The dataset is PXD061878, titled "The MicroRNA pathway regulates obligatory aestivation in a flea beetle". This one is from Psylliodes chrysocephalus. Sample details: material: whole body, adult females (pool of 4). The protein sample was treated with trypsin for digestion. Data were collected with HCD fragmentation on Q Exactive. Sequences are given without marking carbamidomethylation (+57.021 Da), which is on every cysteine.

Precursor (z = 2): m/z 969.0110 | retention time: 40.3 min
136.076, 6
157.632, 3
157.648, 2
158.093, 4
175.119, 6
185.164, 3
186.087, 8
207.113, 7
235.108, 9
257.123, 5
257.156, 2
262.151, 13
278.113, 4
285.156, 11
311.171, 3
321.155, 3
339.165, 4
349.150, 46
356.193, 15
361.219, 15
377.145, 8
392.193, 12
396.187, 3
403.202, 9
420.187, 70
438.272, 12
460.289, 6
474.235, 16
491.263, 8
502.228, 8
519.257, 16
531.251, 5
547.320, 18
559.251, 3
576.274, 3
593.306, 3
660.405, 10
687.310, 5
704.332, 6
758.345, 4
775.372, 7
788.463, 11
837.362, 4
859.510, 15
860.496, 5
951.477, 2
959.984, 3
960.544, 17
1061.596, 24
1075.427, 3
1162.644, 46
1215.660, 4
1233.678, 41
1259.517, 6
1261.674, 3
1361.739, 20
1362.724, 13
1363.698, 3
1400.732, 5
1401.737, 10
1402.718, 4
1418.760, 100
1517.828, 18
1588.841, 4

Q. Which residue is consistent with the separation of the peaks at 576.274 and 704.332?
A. gap=128.058; residue=glutamine (Q); residue mass=128.059

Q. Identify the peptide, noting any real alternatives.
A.
* AYNAVGQATTTAQLSVVSR: 99%

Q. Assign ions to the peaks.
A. 136.076: imm. Y | 158.093: y1-NH3 | 175.119: y1 | 186.087: NA internal | 207.113: a2 | 235.108: b2 | 257.123: GQA internal | 262.151: y2 | 278.113: YN internal | 285.156: NAV internal | 321.155: a3 | 349.150: b3 | 356.193: AVGQ internal | 361.219: y3 | 392.193: a4 | 420.187: b4 | 460.289: y4 | 491.263: a5 | 502.228: b5-NH3 | 519.257: b5 | 547.320: y5 | 559.251: b6-NH3 | 576.274: b6 | 660.405: y6 | 687.310: b7-NH3 | 704.332: b7 | 758.345: b8-NH3 | 775.372: b8 | 788.463: y7 | 960.544: y9 | 1061.596: y10 | 1162.644: y11 | 1215.660: y12-H2O | 1233.678: y12 | 1361.739: y13 | 1401.737: y14-NH3 | 1418.760: y14 | 1517.828: y15

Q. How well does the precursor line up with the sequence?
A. The computed m/z is 969.0080; the error is therefore +3.1 ppm.